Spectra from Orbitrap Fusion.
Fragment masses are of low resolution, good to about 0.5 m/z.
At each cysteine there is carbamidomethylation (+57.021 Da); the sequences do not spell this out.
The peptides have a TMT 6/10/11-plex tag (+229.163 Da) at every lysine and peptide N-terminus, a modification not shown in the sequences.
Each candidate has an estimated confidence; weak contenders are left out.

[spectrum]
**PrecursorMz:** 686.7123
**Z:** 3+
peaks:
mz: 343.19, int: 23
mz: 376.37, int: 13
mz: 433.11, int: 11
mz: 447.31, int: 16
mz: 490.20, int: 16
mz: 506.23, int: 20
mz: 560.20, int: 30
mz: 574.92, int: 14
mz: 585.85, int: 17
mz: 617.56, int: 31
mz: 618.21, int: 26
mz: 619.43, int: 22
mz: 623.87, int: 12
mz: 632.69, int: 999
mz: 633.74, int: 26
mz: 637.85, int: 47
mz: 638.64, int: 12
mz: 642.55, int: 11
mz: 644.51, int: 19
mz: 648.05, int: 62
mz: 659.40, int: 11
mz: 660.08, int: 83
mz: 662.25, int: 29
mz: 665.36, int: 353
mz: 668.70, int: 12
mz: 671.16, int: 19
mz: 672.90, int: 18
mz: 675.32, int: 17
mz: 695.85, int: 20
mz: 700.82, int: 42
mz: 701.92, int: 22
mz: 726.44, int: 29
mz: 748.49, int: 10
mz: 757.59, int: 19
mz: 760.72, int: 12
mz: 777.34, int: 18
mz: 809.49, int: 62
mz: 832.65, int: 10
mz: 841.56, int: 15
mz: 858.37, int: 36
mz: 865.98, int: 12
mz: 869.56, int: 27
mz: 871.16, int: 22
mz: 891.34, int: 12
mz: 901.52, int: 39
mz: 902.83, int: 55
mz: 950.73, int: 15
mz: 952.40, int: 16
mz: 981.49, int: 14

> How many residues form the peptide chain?
14 residues long.

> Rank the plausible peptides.
IYISGM(+15.99)APRPS(+79.97)LAK - almost certain, 99%

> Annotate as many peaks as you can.
m/z 343.19: b1
m/z 560.20: y3
m/z 700.82: b11-H3PO4++
m/z 726.44: y5-H3PO4
m/z 809.49: y13-H3PO4++
m/z 858.37: y13++

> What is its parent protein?
Vitronectin (VTN, P04004), residues 354 to 367.

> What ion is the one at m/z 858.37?
Assignment for m/z 858.37: y13++, i.e. the last 13 residues (YISGMAPRPSLAK), charge 2+.